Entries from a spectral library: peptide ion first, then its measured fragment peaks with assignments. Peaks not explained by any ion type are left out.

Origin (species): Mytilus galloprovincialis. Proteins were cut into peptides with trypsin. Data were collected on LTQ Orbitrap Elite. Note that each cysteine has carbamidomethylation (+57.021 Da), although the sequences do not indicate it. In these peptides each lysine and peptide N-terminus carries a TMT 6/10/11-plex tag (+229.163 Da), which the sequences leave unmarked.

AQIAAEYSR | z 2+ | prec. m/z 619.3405
102.055 ; intensité 15.3 [immonium E] / 136.076 ; intensité 62.2 [immonium Y] / 158.093 ; intensité 16.0 [y1-NH3] / 175.119 ; intensité 64.3 [y1] / 230.170 ; intensité 78.3 [whole tag]
245.124 ; intensité 25.8 [y2-NH3] / 273.212 ; intensité 31.3 [a1] / 301.207 ; intensité 39.4 [b1] / 408.188 ; intensité 21.7 [y3-NH3] / 425.213 ; intensité 41.7 [y3]
429.266 ; intensité 76.2 [b2] / 514.354 ; intensité 29.6 [a3] / 542.350 ; intensité 70.0 [b3] / 613.387 ; intensité 80.0 [b4] / 625.294 ; intensité 28.0 [y5]
684.424 ; intensité 69.6 [b5] / 696.330 ; intensité 36.0 [y6] / 785.468 ; intensité 21.7 [a6] / 809.413 ; intensité 30.5 [y7] / 813.467 ; intensité 100.0 [b6]
937.469 ; intensité 39.6 [y8]
Match confidence: very strong

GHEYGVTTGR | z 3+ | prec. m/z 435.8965
102.055 ; intensité 42.6 [immonium E] / 110.071 ; intensité 38.4 [immonium H] / 136.076 ; intensité 79.0 [immonium Y] / 175.119 ; intensité 17.4 [y1] / 215.114 ; intensité 7.9 [y2-NH3]
230.170 ; intensité 54.8 [whole tag] / 287.192 ; intensité 27.4 [b1] / 315.177 ; intensité 13.2 [y3-H2O] / 316.161 ; intensité 15.2 [y3-NH3] / 333.188 ; intensité 9.7 [y3]
396.256 ; intensité 34.4 [a2] / 417.210 ; intensité 7.7 [y4-NH3] / 424.251 ; intensité 100.0 [b2] / 434.235 ; intensité 51.7 [y4] / 525.299 ; intensité 17.9 [a3]
533.304 ; intensité 16.0 [y5] / 553.292 ; intensité 40.9 [b3] / 590.326 ; intensité 70.1 [y6] / 753.387 ; intensité 26.4 [y7] / 773.380 ; intensité 9.8 [b5]
882.434 ; intensité 7.2 [y8]
Match confidence: very strong

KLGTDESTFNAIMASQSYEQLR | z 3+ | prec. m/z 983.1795
120.080 ; intensité 9.9 [immonium F] / 175.118 ; intensité 9.4 [y1] / 230.170 ; intensité 9.1 [whole tag] / 416.261 ; intensité 6.5 [y3] / 587.428 ; intensité 6.6 [b1]
795.395 ; intensité 7.9 [y6] / 1010.494 ; intensité 22.2 [y8] / 1081.523 ; intensité 46.7 [y9] / 1102.645 ; intensité 7.0 [b6] / 1189.670 ; intensité 5.4 [b7]
1212.567 ; intensité 100.0 [y10] / 1272.712 ; intensité 7.8 [b8-H2O] / 1325.657 ; intensité 20.0 [y11] / 1396.686 ; intensité 20.9 [y12] / 1510.710 ; intensité 25.5 [y13]
Match confidence: very strong

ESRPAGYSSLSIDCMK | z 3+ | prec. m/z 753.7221
136.076 ; intensité 32.3 [immonium Y] / 230.170 ; intensité 90.6 [whole tag] / 331.218 ; intensité 15.2 [a1] / 359.213 ; intensité 19.5 [b1] / 376.275 ; intensité 61.2 [y1]
507.316 ; intensité 18.3 [y2] / 585.319 ; intensité 20.3 [b3-NH3] / 667.347 ; intensité 100.0 [y3] / 782.374 ; intensité 96.2 [y4] / 810.428 ; intensité 44.0 [b6-NH3]
895.452 ; intensité 16.0 [y5] / 973.497 ; intensité 15.7 [b7-NH3] / 982.487 ; intensité 62.8 [y6] / 1060.526 ; intensité 15.2 [b8-NH3] / 1095.568 ; intensité 13.7 [y7]
1136.584 ; intensité 25.3 [a9] / 1147.550 ; intensité 36.6 [b9-NH3] / 1164.580 ; intensité 21.8 [b9] / 1336.704 ; intensité 53.6 [a11] / 1364.695 ; intensité 27.6 [b11]
1592.800 ; intensité 61.0 [b13]
Match confidence: very strong